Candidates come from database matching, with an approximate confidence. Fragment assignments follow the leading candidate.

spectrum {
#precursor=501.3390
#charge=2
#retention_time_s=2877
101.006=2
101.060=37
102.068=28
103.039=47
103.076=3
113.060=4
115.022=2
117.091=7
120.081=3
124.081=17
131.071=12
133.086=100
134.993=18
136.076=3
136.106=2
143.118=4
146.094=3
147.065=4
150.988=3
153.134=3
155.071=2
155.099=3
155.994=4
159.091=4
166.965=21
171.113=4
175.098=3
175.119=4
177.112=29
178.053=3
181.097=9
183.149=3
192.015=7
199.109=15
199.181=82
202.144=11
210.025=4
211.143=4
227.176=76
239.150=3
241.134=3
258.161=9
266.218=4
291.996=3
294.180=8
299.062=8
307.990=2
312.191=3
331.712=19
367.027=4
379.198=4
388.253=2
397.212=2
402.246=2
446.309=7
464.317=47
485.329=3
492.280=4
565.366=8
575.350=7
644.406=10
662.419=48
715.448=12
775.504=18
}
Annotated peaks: {"153.134": "y1", "266.218": "y2", "464.317": "y4", "565.366": "y5", "662.419": "y6", "331.712": "y6++", "775.504": "y7", "388.253": "y7++", "227.176": "b2", "136.106": "y1-NH3", "446.309": "y4-H2O", "644.406": "y6-H2O", "199.181": "a2", "294.180": "internal LPT-H2O", "312.191": "internal LPT", "397.212": "internal PTPT"}
Putative peptide: LLLPTPTIK[Label:13C(6)]
Match confidence: almost certain, 99%
Mods: a heavy SILAC label on K9 | Calculated monoisotopic mass: 1000.6628 Da | Mass error: +0.6 ppm | Matched intensity: 41% | Bonds covered: 6 of 8 | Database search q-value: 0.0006 | Source protein: Cell division cycle and apoptosis regulator protein 1 (Ccar1, Q8CH18) | Location: 1000-1008

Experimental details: Taxonomy: Mus musculus. Experimental condition: material: embryonic stem cells; silac mix: Tet1 FLAG IP (light) vs empty vector IP (heavy). Digested with trypsin. Fragment spectra were generated by HCD and measured on LTQ Orbitrap Velos.